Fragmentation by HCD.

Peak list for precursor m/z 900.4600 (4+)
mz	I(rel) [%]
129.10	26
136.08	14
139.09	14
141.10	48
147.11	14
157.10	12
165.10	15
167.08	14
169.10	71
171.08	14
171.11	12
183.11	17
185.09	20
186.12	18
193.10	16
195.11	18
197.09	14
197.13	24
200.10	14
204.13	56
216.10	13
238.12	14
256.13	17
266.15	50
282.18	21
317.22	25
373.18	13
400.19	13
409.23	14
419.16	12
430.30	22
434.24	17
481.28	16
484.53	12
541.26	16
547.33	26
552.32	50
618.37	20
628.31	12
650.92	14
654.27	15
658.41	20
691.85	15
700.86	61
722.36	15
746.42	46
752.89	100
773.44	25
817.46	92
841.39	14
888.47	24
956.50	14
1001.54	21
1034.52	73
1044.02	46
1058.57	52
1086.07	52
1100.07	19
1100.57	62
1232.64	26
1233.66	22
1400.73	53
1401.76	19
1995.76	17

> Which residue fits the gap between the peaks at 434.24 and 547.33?
Difference 113.09, in line with leucine or isoleucine (L/I) (residue mass 113.08).

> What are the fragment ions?
y1 +K 147.11
y2 +G 204.13
y3 +L 317.22
y4 +L 430.30
y6 +LD 658.41
y7 +D 773.44
y8 +D 888.47
y10 +GL 1058.57
y12 +SS 1232.64
y14 +PA 1400.73
y14 2+ 700.86
b2 +PP 195.11
b3 +A 266.15
b5 +PA 434.24
b6 +L 547.33
b7 +A 618.37
b8 +Q 746.42
b9 +A 817.46
b11 +PS 1001.54
b15 2+ 752.89
b22 2+ 1100.07
y1-H2O 129.10
y2-H2O 186.12
b21-H2O 2+ 1034.52
internal PA-CO 141.10
internal PS-CO 157.10
internal PS-H2O 167.08
internal PA 169.10
internal GL 171.11
internal PS 185.09
internal AQ 200.10
internal APS-H2O 238.12
internal APS 256.13
internal PAL 282.18
internal SGLD 373.18
internal PASSG 400.19
internal PALAQ 481.28
internal PALAQA 552.32

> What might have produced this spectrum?
PPAPALAQAPSMESRPPAQTSLPASSGLDDLDLLGK
Posterior probability: 0.90

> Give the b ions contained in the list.
b2, b3, b5, b6, b7, b8, b9, b11, b15 and b22.

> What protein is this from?
ADP-ribosylation factor-binding protein GGA1 (GGA1, Q9UJY5), residues 393 to 428.